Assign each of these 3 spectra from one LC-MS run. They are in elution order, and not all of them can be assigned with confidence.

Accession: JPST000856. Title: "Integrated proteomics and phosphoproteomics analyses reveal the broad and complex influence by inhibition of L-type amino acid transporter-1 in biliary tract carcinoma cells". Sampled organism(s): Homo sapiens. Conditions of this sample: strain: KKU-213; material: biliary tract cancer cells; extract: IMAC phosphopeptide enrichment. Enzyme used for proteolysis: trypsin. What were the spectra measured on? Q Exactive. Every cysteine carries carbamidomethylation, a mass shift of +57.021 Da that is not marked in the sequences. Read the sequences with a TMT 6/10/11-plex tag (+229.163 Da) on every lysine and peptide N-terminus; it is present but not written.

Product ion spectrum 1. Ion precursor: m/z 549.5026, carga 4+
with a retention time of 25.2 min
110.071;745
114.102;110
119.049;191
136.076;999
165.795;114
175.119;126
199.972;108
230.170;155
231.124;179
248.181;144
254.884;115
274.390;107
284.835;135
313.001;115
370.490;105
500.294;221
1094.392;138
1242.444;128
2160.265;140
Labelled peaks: no ion series assigned
Possible sequences: no reliable match

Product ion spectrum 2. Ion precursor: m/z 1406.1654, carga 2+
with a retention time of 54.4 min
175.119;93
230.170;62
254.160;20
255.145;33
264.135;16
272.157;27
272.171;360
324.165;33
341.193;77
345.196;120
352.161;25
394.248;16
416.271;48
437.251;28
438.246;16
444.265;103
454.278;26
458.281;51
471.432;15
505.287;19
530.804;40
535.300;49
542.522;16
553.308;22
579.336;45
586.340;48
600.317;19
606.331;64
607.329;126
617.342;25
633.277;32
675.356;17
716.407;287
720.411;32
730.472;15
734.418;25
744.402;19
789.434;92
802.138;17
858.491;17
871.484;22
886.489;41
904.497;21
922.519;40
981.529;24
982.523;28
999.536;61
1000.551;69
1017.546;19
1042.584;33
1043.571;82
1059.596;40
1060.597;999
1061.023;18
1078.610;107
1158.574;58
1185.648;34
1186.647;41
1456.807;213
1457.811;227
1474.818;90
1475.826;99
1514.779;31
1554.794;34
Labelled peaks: 175.119 y1, 230.170 intact tag, 254.160 y2-H2O, 255.145 y2-NH3, 272.171 y2, 345.196 b1, 600.317 b4, 886.489 y7, 1042.584 y8
Possible sequences:
#1 DSPAHEVTGS[Phospho]GGAYMRFDVPRPR [tentative, 50%]
#2 DSPAHEVT[Phospho]GSGGAYMRFDVPRPR [doubtful, 30%]
#3 DSPAHEVTGSGGAY[Phospho]MRFDVPRPR [doubtful, 5%]

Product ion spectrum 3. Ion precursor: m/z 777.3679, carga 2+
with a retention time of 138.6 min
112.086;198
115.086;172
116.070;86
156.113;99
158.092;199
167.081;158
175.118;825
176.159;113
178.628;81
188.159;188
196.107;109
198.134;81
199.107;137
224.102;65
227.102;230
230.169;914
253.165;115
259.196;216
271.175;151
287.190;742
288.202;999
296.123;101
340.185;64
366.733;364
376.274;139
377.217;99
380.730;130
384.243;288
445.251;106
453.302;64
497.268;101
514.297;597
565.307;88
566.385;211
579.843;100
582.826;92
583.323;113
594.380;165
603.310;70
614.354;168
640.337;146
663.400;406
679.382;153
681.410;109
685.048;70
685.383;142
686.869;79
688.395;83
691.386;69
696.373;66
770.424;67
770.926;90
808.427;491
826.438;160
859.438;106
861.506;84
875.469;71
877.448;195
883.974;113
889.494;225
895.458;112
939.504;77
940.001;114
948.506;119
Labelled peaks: no ion series assigned
Possible sequences: no reliable match